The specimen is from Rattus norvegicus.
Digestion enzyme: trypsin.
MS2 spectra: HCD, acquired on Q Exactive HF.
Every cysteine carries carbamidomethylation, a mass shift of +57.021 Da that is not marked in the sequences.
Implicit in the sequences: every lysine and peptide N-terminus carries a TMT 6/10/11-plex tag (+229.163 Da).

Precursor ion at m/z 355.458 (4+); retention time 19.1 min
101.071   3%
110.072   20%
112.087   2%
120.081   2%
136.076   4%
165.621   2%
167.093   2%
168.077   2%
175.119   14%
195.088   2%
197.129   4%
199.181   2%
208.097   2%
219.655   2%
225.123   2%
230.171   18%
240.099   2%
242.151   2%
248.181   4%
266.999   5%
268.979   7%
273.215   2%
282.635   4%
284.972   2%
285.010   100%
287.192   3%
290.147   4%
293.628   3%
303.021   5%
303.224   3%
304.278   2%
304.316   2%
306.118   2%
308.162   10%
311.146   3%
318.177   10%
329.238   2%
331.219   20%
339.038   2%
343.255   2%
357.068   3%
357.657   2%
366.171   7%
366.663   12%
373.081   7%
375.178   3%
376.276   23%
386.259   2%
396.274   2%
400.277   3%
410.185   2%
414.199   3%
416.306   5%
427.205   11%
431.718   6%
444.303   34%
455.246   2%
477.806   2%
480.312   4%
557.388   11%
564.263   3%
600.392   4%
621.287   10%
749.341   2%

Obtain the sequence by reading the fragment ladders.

Precursor m/z 355.458, charge 4+, neutral mass 1417.803 Da.

y series read C-terminus first; origin at water plus a proton (19.018):
y1 175.119: +156.101 = R
y2 290.147: +115.028 = D
y3 427.205: +137.058 = H
y4 564.263: +137.058 = H
y5 621.287: +57.024 = G
y6 749.341: +128.054 = Q
Remaining mass between the last y ion and MH+: 669.47 = a gap, left open

b ions, from the N-terminus, starting at a proton (1.007):
b1 331.219: +330.212 = T with the terminal +229.16
b2 444.303: +113.084 = L/I
b3 557.388: +113.085 = L/I

Between the cleavages of b 557.388 and y 749.341, by the precursor mass: 113.09 = L/I

The match is TLLLQGHHDR (calculated mass 1417.799 Da). The masses do not tell L from I, so that choice is not read from the ladders.

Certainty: firm
Peak labels: 175.12: y1, 290.15: y2, 427.21: y3, 564.26: y4, 282.64: y4^2, 621.29: y5, 311.15: y5^2, 749.34: y6, 375.18: y6^2, 431.72: y7^2, 331.22: b1, 444.30: b2, 557.39: b3, 410.19: y3-NH3, 366.17: y6-H2O^2, 366.66: y6-NH3^2, 303.22: a1, 416.31: a2, 101.07: immonium Q, 110.07: immonium H, 112.09: immonium R-NH3, 230.17: cleaved tag